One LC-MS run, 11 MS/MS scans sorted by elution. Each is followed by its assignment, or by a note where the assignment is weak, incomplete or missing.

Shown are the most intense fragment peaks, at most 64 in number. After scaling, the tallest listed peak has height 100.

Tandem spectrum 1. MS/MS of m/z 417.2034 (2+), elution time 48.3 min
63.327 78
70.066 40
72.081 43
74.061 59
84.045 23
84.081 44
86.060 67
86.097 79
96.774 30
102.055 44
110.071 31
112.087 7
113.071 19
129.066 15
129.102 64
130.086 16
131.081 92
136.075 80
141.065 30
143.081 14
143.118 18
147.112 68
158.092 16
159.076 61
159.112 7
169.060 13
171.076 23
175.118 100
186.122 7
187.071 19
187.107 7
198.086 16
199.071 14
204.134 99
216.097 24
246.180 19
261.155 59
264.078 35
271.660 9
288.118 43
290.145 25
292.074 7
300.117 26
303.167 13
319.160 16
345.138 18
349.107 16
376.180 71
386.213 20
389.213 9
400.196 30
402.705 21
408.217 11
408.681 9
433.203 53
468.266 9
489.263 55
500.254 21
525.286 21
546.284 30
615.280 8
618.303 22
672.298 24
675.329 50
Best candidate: [+57.0215]-TGEIGDGK
Posterior probability: 0.75
Measured neutral mass: 832.392 Da
Identified fragments: 147.112 y1, 204.134 y2, 319.160 y3, 376.180 y4, 489.263 y5, 618.303 y6, 675.329 y7, 159.076 b1, 216.097 b2, 345.138 b3, 129.102 y1-H2O, 130.086 y1-NH3, 186.122 y2-H2O, 187.107 y2-NH3, 198.086 b2-H2O, 131.081 a1, 74.061 T immonium, 84.045 E-H2O immonium, 84.081 K-NH3 immonium, 86.097 L/I immonium, 102.055 E immonium

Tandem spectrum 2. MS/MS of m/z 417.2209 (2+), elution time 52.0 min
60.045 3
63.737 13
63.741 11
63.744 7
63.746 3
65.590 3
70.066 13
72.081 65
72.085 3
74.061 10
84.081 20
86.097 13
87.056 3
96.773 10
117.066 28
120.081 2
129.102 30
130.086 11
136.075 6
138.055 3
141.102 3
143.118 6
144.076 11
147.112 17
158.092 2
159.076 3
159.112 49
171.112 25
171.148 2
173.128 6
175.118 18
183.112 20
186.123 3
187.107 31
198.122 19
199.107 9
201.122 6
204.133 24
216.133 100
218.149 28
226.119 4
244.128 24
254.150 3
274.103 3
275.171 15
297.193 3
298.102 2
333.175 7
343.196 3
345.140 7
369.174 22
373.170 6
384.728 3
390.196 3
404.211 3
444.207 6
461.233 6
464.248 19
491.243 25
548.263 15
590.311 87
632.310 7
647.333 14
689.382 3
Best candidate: not identified
Measured neutral mass: 832.427 Da

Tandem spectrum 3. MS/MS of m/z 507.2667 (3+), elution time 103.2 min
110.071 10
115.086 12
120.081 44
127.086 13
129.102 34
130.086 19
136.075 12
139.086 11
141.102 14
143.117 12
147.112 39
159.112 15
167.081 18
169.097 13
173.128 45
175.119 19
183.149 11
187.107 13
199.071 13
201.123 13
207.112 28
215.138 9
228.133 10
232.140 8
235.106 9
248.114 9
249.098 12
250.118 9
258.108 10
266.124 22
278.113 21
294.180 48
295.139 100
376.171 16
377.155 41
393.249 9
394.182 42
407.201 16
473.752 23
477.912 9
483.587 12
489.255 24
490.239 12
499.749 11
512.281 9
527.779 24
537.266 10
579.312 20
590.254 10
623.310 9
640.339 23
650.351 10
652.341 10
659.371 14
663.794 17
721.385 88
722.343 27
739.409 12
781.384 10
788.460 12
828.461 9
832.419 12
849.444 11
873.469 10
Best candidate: APLNQQEVQN[+0.9840]HIK
Posterior probability: 0.85
Precursor error: -0.5 ppm; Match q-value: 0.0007; Measured neutral mass: 1518.778 Da
Identified fragments: 147.112 y1, 512.281 y4, 640.339 y5, 739.409 y6, 483.587 y12(3+), 169.097 b2, 652.341 b6, 781.384 b7, 129.102 y1-H2O, 130.086 y1-NH3, 623.310 y5-NH3, 490.239 y8-NH3(2+), 141.102 a2, 110.071 H immonium

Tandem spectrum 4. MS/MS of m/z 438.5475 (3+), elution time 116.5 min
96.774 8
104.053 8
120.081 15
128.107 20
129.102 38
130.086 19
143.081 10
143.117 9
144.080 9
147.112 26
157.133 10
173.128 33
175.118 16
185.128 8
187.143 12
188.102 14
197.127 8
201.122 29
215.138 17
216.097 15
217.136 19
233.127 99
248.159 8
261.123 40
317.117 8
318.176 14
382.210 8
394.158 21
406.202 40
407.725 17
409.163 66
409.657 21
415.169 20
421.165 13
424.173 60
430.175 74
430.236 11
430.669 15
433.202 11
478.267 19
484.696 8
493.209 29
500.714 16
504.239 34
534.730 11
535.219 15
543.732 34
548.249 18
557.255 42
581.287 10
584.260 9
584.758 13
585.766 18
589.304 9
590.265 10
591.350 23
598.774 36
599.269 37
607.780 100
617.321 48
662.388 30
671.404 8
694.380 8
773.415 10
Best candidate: unknown
Measured neutral mass: 1312.621 Da

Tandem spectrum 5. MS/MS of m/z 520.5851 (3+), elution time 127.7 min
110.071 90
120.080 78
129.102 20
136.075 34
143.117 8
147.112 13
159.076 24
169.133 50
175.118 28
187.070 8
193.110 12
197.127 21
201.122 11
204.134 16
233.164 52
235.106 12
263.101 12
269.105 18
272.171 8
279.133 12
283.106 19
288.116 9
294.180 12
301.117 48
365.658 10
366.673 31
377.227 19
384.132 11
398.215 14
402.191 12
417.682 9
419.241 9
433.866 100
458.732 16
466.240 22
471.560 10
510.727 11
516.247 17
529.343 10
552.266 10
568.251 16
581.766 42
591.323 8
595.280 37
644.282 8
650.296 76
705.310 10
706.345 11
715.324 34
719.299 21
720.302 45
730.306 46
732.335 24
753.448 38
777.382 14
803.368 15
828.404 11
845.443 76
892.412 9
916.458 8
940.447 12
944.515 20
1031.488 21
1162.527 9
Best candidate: not identified
Measured neutral mass: 1558.733 Da

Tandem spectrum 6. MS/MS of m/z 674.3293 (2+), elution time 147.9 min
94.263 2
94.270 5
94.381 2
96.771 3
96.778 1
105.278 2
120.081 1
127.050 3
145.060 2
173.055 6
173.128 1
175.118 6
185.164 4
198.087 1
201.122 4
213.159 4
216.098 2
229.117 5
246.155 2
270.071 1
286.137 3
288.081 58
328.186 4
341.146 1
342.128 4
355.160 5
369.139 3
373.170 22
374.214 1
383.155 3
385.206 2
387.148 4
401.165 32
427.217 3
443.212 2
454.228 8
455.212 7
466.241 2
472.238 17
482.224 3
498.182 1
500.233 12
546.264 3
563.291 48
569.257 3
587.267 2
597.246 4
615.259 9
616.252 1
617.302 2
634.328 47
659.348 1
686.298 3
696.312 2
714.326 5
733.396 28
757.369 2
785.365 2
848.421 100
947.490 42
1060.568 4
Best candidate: N[+0.9840]GDLVDVAPGYAR
Posterior probability: 0.99
Precursor error: -1.9 ppm; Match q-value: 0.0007; Measured neutral mass: 1346.644 Da
Identified fragments: 175.118 y1, 246.155 y2, 466.241 y4, 563.291 y5, 634.328 y6, 733.396 y7, 848.421 y8, 947.490 y9, 1060.568 y10, 173.055 b2, 288.081 b3, 401.165 b4, 500.233 b5, 615.259 b6, 714.326 b7, 785.365 b8, 546.264 y5-NH3, 617.302 y6-NH3, 270.071 b3-H2O, 383.155 b4-H2O, 482.224 b5-H2O, 597.246 b6-H2O, 696.312 b7-H2O, 145.060 a2, 373.170 a4, 472.238 a5, 587.267 a6, 757.369 a8, 185.164 int. LV-CO, 201.122 int. DL-CO, 213.159 int. LV, 229.117 int. DL, 286.137 int. GDL, 328.186 int. DLV, 385.206 int. GDLV, 443.212 int. DLVD

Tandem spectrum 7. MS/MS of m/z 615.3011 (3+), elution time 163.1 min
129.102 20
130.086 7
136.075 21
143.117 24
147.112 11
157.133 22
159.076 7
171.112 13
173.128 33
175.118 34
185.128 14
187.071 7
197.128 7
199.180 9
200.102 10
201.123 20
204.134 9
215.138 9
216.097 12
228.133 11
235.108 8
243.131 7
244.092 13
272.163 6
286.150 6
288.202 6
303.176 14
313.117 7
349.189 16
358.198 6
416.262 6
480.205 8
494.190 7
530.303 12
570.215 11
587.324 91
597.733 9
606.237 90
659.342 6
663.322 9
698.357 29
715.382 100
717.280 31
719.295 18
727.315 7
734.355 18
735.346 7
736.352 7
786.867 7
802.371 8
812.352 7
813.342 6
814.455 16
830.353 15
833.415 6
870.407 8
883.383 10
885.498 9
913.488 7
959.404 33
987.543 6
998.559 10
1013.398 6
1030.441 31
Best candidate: FPS[+27.9949]QNDLEAVQGNIQR
Posterior probability: 0.60
Could also be: [+27.9949]-FPSQNDLEAVQGNIQR (0.20)
These differ only in where the modification sits.
Measured neutral mass: 1842.881 Da
Identified fragments, assuming the first: 175.118 y1, 303.176 y2, 416.262 y3, 530.303 y4, 587.324 y5, 715.382 y6, 358.198 y6(2+), 814.455 y7, 885.498 y8, 717.280 b6, 830.353 b7, 959.404 b8, 1030.441 b9, 286.150 y2-NH3, 698.357 y6-NH3, 734.355 y13-NH3(2+), 812.352 b7-H2O, 813.342 b7-NH3, 802.371 a7, 143.117 int. AV-CO, 171.112 int. AV, 215.138 int. LE-CO, 216.097 int. S[+27.9949]Q-CO, 228.133 int. VQ, 243.131 int. LE, 244.092 int. S[+27.9949]Q, 570.215 int. PS[+27.9949]QND

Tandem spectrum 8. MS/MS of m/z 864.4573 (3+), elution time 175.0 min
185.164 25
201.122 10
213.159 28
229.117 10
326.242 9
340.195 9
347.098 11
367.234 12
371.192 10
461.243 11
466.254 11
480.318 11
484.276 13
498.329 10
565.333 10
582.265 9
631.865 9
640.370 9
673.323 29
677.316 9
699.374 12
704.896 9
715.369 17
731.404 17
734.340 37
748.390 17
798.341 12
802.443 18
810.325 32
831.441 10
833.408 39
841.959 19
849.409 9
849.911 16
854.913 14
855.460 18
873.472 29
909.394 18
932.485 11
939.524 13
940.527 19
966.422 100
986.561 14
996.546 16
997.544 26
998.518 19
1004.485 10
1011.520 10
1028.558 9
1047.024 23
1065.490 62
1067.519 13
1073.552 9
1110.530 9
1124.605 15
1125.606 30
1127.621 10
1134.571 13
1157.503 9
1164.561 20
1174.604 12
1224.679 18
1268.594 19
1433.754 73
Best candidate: VILTAPGKGD[+14.0157]GVGTFVVGVNDDQYR
Posterior probability: 0.30
Could also be: VILTAPGK[+14.0157]GDGVGTFVVGVNDDQYR (0.10)
These differ only in where the modification sits.
Measured neutral mass: 2590.350 Da
Identified fragments, assuming the first: 810.325 y6, 909.394 y7, 966.422 y8, 1065.490 y9, 1164.561 y10, 213.159 b2, 326.242 b3, 498.329 b5, 480.318 b5-H2O, 939.524 b20-H2O(2+), 185.164 a2, 340.195 int. PGKG

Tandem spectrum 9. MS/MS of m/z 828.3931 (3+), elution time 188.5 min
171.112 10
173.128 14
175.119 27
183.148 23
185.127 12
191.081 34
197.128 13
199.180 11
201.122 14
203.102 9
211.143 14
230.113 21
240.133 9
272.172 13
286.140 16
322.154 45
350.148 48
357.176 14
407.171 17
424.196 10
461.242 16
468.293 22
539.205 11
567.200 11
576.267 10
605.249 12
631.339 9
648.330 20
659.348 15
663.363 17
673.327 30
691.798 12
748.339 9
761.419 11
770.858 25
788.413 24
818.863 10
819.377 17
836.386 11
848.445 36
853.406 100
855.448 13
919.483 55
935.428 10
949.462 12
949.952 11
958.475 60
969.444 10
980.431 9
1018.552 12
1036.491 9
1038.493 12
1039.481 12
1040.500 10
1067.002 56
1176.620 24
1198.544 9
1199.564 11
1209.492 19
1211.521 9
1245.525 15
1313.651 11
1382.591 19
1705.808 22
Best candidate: YWGC[+57.0215]PIPIIHC[+57.0215]DDC[+57.0215]GAVPVPR as its M+1 isotope
Posterior probability: 0.90
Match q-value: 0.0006; Measured neutral mass: 2482.157 Da (M+1 peak)
Identified fragments: 175.119 y1, 272.172 y2, 468.293 y4, 855.448 y8, 1245.525 y11, 1382.591 y12, 691.798 y12(2+), 748.339 y13(2+), 1705.808 y15, 853.406 y15(2+), 958.475 y17(2+), 1038.493 y18(2+), 1067.002 y19(2+), 350.148 b2, 407.171 b3, 567.200 b4, 949.462 y17-H2O(2+), 322.154 a2, 539.205 a4, 171.112 int. AV, 183.148 int. PI-CO, 197.128 int. VP, 211.143 int. PI

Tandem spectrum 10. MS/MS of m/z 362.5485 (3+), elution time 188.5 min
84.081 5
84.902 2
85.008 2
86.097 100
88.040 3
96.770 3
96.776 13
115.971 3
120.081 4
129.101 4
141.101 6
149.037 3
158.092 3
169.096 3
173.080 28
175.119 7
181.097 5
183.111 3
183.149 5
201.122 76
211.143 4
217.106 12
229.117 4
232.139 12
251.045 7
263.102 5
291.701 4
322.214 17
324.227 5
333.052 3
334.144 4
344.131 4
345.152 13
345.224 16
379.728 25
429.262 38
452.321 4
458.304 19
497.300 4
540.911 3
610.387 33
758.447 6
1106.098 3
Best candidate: DLVDK[+57.0215]LLGR
Posterior probability: 0.75
Measured neutral mass: 1084.624 Da
Identified fragments: 175.119 y1, 232.139 y2, 345.224 y3, 458.304 y4, 322.214 y5(2+), 758.447 y6, 379.728 y6(2+), 429.262 y7(2+), 229.117 b2, 158.092 y1-NH3, 88.040 a1, 201.122 a2, 86.097 L/I immonium

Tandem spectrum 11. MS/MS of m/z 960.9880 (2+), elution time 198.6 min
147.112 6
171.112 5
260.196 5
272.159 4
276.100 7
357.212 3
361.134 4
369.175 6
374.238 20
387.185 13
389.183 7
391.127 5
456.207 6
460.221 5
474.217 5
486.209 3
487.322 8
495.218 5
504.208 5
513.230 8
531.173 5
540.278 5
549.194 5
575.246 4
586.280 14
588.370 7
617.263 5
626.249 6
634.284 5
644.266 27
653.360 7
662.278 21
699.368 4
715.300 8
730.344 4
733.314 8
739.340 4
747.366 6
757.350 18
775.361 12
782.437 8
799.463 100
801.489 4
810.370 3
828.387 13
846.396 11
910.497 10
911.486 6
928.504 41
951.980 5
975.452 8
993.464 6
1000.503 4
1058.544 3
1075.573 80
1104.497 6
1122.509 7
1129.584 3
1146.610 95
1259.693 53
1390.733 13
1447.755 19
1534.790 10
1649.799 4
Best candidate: none found
Measured neutral mass: 1919.961 Da

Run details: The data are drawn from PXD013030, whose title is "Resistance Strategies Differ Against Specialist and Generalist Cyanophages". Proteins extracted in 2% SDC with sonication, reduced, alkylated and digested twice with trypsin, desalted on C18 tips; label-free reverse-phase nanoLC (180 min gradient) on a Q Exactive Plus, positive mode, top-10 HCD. Sample conditions: organism: Synechococcus; treatment: cyanophage infection. Cleaved with trypsin. Fragmentation = HCD.